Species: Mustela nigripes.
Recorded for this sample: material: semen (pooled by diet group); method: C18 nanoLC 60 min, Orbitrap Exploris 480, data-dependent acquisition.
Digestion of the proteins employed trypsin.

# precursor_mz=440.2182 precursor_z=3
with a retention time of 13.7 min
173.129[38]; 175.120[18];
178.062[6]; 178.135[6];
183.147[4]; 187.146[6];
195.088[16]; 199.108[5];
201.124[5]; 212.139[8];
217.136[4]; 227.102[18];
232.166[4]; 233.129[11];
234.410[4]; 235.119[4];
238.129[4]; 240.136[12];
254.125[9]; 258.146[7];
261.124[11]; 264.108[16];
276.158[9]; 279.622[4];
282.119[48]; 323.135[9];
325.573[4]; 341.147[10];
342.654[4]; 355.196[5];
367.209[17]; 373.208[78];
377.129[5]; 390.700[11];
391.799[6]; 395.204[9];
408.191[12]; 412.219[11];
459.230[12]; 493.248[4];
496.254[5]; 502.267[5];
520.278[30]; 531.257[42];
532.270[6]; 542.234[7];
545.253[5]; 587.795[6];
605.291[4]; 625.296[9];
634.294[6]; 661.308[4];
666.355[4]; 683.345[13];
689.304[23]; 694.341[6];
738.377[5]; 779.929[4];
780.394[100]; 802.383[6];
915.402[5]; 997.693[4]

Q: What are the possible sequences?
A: GSISGHPYFPEK
Posterior probability: 99%
Could also be: none

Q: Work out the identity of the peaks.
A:
int. SI-CO	173.129
int. GH	195.088
int. PE-CO	199.108
int. SI	201.124
int. PE	227.102
int. PY-CO	233.129
int. HP	235.119
b3-H2O	240.136
b3	258.146
int. PY	261.124
int. SGH-H2O	264.108
y2	276.158
int. SGH	282.119
y3-H2O	355.196
y3	373.208
y6^2+	390.700
int. ISGH	395.204
int. PYF	408.191
y7^2+	459.230
y4-H2O	502.267
y4	520.278
y9^2+	531.257
int. HPYF	545.253
y10^2+	587.795
y5	683.345
y6	780.394